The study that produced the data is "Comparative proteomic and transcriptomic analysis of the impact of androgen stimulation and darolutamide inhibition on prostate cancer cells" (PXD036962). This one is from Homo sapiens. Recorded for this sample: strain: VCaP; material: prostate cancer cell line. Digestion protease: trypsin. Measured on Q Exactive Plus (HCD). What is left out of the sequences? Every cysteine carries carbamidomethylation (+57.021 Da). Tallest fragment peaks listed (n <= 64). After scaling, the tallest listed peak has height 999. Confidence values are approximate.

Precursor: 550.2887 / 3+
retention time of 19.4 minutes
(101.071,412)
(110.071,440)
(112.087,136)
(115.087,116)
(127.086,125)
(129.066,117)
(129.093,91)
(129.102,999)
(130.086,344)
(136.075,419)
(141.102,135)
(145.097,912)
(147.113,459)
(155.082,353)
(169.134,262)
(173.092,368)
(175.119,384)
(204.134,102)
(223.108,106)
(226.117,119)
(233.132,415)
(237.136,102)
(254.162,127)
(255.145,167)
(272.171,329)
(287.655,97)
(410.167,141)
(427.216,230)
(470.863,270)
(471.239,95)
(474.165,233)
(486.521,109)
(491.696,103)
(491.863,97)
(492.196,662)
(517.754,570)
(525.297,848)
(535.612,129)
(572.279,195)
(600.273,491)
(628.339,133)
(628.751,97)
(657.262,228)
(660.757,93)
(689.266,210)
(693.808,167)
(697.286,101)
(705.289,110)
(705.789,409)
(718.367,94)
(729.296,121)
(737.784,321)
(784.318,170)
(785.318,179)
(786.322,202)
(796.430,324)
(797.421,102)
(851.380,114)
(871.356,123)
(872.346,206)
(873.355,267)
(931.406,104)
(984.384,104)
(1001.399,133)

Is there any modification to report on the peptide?
None to report.

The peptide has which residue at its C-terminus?
R (arginine).

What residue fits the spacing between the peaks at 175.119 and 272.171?
The peaks are 97.052 apart, matching proline (P) with residue mass 97.053.

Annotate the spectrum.
y1 (175.12) | y2 (272.17) | y6 (628.34) | y8 (796.43) | y10++ (525.30) | y13++ (718.37) | b5 (600.27) | b7++ (427.22) | y2-H2O (254.16) | y2-NH3 (255.15) | a5 (572.28) | imm Q (101.07) | imm R-NH3 (112.09)

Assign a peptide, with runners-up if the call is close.
GRQEEPRPAPTGTPR (99%)

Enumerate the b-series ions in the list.
b5 and b7.

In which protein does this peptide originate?
LisH domain-containing protein ARMC9 (ARMC9, Q7Z3E5), residues 724 to 738.

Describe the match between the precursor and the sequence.
The calculated m/z is 550.2886, so the error is +0.1 ppm.

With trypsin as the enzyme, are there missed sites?
Missed sites: 1, after R2.